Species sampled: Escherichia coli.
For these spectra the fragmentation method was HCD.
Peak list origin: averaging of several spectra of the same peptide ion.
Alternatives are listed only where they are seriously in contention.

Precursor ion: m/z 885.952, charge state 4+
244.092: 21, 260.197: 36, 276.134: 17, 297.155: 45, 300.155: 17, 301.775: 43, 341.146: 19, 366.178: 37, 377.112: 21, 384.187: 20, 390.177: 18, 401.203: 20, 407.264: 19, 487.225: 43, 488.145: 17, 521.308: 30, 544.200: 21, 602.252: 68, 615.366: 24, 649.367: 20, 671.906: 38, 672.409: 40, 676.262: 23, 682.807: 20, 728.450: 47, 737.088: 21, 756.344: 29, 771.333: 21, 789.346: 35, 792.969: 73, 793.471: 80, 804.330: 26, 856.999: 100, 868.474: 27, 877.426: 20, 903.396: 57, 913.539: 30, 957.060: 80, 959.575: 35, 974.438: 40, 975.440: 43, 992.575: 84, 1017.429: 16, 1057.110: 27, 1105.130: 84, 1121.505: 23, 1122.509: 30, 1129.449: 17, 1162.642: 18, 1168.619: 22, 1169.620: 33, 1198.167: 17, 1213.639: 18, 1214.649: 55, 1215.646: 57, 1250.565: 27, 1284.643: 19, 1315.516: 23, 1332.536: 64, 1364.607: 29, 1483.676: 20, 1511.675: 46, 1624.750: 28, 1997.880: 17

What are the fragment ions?
856.999 → y(15)²⁺
992.575 → y(18)²⁺
1105.130 → y(20)²⁺
957.060 → y(17)²⁺
793.471 → y(14)²⁺+i
792.969 → y(14)²⁺
1332.536 → b(12)
903.396 → b(8)
728.450 → y(13)²⁺
297.155 → internal-PQA
672.409 → y(12)²⁺+i
671.906 → y(12)²⁺
789.346 → b(7)
959.575 → y(9)
913.539 → y(16)²⁺
615.366 → y(11)²⁺
676.262 → b(6)
1315.516 → b(12)-NH3
771.333 → b(7)-H2O
377.112 → internal-TC(+57.02)D
244.092 → internal-NE
737.088 → y(20)³⁺
384.187 → internal-PQAS
401.203 → b(4)
341.146 → internal-DPQ
1162.642 → y(21)²⁺
1129.449 → b(10)-NH3
1198.167 → y(22)²⁺
300.155 → b(3)
1017.429 → b(9)

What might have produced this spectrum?
1. GLETC(+57.02)DLNNEADPQASLQEIINRPGPALIHVR, 0.99

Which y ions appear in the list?
y9, y11, y12, y13, y14, y15, y16, y17, y18, y20, y21 and y22.

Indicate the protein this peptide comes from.
Acetolactate synthase isozyme 1 large subunit (ilvB, P08142), residues 508 to 539.